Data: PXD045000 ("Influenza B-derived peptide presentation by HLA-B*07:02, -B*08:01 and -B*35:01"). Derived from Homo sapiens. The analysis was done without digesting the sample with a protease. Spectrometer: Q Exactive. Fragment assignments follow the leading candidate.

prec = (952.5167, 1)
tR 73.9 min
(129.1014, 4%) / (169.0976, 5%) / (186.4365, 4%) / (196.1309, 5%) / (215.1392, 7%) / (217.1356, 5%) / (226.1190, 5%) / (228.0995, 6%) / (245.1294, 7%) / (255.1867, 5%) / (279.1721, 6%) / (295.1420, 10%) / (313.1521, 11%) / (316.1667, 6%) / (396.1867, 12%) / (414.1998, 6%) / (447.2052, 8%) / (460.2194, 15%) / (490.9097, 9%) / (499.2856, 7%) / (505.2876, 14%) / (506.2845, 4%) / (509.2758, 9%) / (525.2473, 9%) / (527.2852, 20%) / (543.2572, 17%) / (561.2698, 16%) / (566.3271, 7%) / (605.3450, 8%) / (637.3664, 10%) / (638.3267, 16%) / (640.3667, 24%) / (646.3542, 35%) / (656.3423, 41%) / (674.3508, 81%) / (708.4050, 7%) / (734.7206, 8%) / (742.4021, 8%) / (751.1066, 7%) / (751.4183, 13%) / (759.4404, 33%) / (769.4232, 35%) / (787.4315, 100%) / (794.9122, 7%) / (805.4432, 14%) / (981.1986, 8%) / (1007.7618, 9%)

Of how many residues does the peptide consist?
Length: 9 residues.

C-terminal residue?
Phenylalanine, symbol F.

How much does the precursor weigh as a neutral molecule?
951.509 Da, which is the difference m/z − 1.00728 multiplied by 1.

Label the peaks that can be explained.
279.17: y2 +IF
637.37: y6
708.41: y7 +A
805.44: y8 +P
245.13: b2 +FP
316.17: b3 +A
460.22: b5 +GS
561.27: b6 +T
674.35: b7 +L
787.43: b8 +I
543.26: b6-H2O
656.34: b7-H2O
769.42: b8-H2O
217.14: a2
646.35: a7
759.44: a8
169.10: PA internal
215.14: TL internal
226.12: PAG internal
313.15: PAGS internal
414.20: PAGST internal
527.29: PAGSTL internal

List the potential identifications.
  FPAGSTLIF | 99%